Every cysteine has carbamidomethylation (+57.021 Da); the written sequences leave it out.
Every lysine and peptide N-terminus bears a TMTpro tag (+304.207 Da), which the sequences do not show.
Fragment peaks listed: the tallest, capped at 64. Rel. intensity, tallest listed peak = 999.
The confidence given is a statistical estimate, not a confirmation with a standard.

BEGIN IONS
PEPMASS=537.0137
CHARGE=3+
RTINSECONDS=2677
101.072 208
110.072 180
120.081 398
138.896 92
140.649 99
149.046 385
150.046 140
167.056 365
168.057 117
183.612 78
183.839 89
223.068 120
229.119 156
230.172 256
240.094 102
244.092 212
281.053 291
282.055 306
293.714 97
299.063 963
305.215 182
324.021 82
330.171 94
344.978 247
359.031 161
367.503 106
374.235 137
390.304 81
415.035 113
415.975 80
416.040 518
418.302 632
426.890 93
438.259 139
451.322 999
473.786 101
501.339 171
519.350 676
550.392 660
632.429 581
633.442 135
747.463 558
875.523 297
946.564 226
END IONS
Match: LTLDQALVK
Est. probability: 0.99
PTMs: only the fixed ones
Monoisotopic mass: 1608.0107 Da
Error: +5.3 ppm
Intensity explained: 48%
Bonds covered: 8 of 8
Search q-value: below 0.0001
Protein match: Nesprin-1 (Syne1, Q6ZWR6)
Precursor neutral mass: 1608.019 Da
Residues the ladder does not order: none
Peak assignments:
101.07  Imm-Q
229.12  internal-LD
244.09  internal-DQ
305.22  tag ion
390.30  a(1)
418.30  b(1)
451.32  y(1)
501.34  b(2)-18
519.35  b(2)
550.39  y(2)
632.43  b(3)
747.46  b(4)
875.52  b(5)
946.56  b(6)

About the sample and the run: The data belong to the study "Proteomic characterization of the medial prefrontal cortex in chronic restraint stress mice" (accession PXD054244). The sample comes from Mus musculus. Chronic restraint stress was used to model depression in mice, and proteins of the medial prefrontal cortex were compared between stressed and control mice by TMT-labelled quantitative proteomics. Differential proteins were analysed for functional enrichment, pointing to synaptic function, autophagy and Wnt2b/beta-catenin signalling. Recorded for this sample: material: medial prefrontal cortex. Digestion enzyme: trypsin. Measured on Orbitrap Fusion Lumos.